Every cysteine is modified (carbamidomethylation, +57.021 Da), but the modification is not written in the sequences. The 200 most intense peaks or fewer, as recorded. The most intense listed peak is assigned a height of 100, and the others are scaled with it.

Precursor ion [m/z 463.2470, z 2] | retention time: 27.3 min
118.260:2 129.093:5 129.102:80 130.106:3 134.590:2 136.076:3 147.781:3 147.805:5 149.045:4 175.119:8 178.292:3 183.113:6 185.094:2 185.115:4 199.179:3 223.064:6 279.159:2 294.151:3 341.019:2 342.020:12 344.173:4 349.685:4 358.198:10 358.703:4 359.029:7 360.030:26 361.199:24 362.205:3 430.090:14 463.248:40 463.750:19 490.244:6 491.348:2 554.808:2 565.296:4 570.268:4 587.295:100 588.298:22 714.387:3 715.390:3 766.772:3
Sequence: [Gln->pyro-Glu]-QVKPEWR
Confidence: near certain, 98%
Modified residues: cyclisation to pyroglutamate on the N-terminus
Chemical formula: C43H64N12O11
Calculated monoisotopic mass: 924.4818 Da
Precursor mass error: -2.5 ppm
Explained intensity: 57%
Protein: RPA-related protein RADX (RADX, Q6NSI4)
Protein positions: 346-352
Neutral mass: 924.479 Da
Order taken from the database: Q1-V2
Peak annotations: 175.119 y1, 183.113 a2, 294.151 y4 2+, 344.173 y2-NH3, 349.685 y5-NH3 2+, 358.198 y5 2+, 358.703 y5 2+ 13C, 361.199 y2, 362.205 y2 13C, 463.248 p 2+, 463.750 p 2+ 13C, 490.244 y3, 565.296 b5, 570.268 y4-NH3, 587.295 y4, 588.298 y4 13C

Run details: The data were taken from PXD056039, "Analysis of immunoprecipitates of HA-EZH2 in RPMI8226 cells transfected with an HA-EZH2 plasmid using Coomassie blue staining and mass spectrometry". Sample: Homo sapiens. Digested with trypsin. The measurements used LTQ Orbitrap as the mass spectrometer and HCD for fragmentation.